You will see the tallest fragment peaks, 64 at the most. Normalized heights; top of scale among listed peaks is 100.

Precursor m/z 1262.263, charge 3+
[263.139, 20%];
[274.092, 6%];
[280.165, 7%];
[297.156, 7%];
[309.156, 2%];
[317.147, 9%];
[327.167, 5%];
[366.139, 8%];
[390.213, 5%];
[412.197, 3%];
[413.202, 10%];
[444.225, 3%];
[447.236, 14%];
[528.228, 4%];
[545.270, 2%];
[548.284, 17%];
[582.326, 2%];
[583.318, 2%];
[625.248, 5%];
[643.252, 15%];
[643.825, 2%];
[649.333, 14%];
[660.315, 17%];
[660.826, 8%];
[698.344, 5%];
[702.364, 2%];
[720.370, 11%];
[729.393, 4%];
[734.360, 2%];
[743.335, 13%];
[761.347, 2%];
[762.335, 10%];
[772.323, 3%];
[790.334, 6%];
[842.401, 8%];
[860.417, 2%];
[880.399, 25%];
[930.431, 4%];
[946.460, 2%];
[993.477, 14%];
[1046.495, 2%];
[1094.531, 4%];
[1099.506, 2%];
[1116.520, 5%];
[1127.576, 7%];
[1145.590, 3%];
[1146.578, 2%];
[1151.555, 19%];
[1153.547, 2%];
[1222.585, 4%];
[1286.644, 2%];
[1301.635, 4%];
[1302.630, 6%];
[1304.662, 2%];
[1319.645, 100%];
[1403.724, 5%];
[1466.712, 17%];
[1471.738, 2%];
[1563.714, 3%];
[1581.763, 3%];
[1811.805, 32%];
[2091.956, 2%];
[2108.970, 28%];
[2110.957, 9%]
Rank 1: LATPAQFSETVSAVC[+57.0215]LPTVDDDFPAGTLC[+57.0215]ATTGWGK picked at isotope +1 - 35%
Identified fragments: 297.156 int(PAQ) | 327.167 int(PAGT) | 390.213 y_3 | 413.202 int(PTVD) | 444.225 int(PAQF) | 447.236 y_4 | 528.228 int(PTVDD) | 548.284 y_5 | 582.326 b_6 | 649.333 y_6 | 702.364 y_7-H2O | 720.370 y_7 | 729.393 b_7 | 880.399 y_8 | 993.477 y_9 | 1094.531 y_10 | 1127.576 b_11-H2O | 1145.590 b_11 | 1151.555 y_11 | 1222.585 y_12 | 1286.644 b_13-NH3 | 1301.635 y_13-H2O | 1302.630 y_13-NH3 | 1319.645 y_13 | 1466.712 y_14 | 1563.714 y_15-H2O | 1811.805 y_17 | 2091.956 y_20-NH3 | 2108.970 y_20

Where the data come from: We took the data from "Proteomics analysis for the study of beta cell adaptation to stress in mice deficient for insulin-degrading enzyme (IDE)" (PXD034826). Species sampled: Mus musculus. Recorded for this sample: strain: NOD; material: pancreatic islets. Proteins were digested with trypsin. Measurements were performed with timsTOF as the instrument. Peaks come from MaxQuant's processed lists, in which most multiply charged fragments are given as 1+.